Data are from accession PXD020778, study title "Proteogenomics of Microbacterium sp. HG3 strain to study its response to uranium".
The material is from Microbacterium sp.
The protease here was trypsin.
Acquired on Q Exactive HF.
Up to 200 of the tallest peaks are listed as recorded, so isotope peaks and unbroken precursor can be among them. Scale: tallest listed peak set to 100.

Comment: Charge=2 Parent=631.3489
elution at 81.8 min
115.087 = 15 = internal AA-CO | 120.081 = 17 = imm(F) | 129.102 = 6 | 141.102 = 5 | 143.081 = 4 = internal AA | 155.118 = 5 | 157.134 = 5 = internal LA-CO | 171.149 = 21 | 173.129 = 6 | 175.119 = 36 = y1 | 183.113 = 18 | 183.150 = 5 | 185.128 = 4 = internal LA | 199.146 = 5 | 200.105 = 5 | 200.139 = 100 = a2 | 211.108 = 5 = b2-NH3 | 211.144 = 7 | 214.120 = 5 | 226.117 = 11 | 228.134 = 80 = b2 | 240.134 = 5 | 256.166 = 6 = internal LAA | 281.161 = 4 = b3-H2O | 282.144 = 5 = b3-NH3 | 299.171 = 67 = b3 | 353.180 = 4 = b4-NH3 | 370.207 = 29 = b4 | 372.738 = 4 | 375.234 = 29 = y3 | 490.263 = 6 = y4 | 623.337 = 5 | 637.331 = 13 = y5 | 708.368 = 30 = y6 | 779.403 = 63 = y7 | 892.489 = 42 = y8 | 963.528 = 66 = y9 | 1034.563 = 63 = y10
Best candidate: NLAAIAAFDLSR, 99%
Mods: none; Monoisotopic mass: 1260.6826 Da; Mass error: +0.5 ppm; Share of listed intensity explained: 86%; Bond coverage: 9 of 11; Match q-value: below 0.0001; Neutral mass: 1260.683 Da; Order not shown by the fragments: N1-L2, L10-S11